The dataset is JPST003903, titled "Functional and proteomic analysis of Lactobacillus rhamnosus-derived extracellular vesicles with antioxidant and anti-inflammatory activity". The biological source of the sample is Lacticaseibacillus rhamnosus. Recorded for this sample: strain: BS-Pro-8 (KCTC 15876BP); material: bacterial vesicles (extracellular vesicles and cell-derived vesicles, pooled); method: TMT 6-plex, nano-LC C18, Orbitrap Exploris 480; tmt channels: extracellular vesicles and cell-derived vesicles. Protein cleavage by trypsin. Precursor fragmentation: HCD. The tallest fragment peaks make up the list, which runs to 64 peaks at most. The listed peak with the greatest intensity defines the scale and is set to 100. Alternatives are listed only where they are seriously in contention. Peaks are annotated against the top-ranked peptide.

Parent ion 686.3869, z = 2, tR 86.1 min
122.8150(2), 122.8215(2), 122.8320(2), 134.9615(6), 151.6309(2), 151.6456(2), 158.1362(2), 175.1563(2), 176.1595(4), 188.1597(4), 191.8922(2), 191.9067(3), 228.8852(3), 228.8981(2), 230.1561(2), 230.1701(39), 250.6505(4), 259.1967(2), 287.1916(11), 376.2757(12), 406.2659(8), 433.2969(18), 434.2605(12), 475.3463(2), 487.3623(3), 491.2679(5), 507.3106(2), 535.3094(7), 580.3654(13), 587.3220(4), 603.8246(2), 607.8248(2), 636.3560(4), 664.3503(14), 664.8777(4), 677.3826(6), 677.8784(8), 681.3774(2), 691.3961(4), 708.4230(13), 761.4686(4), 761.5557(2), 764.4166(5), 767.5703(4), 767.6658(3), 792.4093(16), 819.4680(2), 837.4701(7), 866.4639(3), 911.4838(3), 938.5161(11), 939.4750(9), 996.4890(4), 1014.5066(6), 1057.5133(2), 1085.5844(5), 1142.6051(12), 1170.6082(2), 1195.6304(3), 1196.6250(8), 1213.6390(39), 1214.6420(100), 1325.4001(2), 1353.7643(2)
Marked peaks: y1 = 376.28, y2 = 433.30, y3 = 580.37, y4 = 708.42, y5 = 837.47, y6 = 938.52, y7 = 1085.58, b1 = 287.19, b2 = 434.26, b3 = 535.31, b4 = 664.35, b5 = 792.41, b6 = 939.48, y4-17 = 691.40, a1 = 259.20, a2 = 406.27, a3 = 507.31, a4 = 636.36, a5 = 764.42, a6 = 911.48, p-18^2 = 677.38, p-17^2 = 677.88, cleaved tag = 230.17
Best hit: [TMT6plex]-GFTEQFGK[TMT6plex] [99%]
Monoisotopic mass: 1370.7600 Da; Precursor mass error: -0.5 ppm; Backbone bonds with an ion: 7 of 7